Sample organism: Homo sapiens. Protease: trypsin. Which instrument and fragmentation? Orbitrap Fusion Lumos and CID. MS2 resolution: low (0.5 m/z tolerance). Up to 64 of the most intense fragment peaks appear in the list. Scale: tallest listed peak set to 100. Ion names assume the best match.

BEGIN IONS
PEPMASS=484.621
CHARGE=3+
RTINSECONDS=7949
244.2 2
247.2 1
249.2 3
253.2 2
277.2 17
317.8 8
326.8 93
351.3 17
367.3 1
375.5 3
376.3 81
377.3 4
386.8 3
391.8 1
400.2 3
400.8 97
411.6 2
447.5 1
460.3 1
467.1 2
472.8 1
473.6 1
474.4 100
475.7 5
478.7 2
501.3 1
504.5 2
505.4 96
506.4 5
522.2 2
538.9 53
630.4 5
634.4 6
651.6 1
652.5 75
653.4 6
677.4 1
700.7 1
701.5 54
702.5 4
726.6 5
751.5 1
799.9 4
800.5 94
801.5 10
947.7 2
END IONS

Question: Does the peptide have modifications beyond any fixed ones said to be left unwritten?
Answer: The answer is yes: a TMT 6/10/11-plex tag on the N-terminus and a TMT 6/10/11-plex tag on K9.

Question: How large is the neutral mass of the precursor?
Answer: Result 1450.841 Da; calc: (m/z − 1.00728) × 3.

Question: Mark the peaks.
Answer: 376.3 [y1]; 505.4 [y2]; 652.5 [y3]; 326.8 [y3^2]; 630.4 [b4]; 701.5 [b5]; 351.3 [b5^2]; 800.5 [b6]; 400.8 [b6^2]; 947.7 [b7]; 474.4 [b7^2]; 538.9 [b8^2]; 634.4 [y3-H2O]; 377.3 [y1 isotope]; 506.4 [y2 isotope]; 653.4 [y3 isotope]; 702.5 [b5 isotope]; 801.5 [b6 isotope]

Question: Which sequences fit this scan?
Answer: (tmt)-LSAEAVFEK(tmt)
Conf.: confident